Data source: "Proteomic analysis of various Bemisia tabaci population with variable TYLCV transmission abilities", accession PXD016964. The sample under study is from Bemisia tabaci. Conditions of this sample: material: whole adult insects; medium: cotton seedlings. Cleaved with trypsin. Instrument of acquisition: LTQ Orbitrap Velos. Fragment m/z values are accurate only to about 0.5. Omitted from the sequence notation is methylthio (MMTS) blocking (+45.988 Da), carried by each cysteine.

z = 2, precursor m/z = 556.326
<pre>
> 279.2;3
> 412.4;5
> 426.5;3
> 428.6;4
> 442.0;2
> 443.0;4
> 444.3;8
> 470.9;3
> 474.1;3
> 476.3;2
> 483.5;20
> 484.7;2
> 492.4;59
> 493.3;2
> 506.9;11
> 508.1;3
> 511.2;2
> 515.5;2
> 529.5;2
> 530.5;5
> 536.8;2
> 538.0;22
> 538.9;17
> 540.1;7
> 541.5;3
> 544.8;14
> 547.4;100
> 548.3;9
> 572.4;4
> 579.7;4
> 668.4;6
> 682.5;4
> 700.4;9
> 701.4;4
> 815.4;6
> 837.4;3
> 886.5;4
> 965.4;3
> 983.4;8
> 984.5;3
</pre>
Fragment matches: 444.3: y4, 572.4: y5, 700.4: y6, 815.4: y7, 886.5: y8, 983.4: y9, 492.4: y9^2, 412.4: b4, 668.4: b6, 682.5: y6-H2O, 279.2: b3-H2O, 483.5: b9^2 or y9-H2O^2, 547.4: parent-H2O^2, 701.4: y6 13C, 984.5: y9 13C
Interpretation: KPADKKPAEK (99%)
Modifications: none
Elemental formula: C49H86N14O15
Theoretical neutral mass: 1110.6397 Da
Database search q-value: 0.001
From protein: Large ribosomal subunit protein uL23 N-terminal domain-containing protein (BEMITA_LOCUS10709, A0A9P0AIA2)
Protein positions: 166-175
Organism: Bemisia tabaci
Neutral mass: 1110.637 Da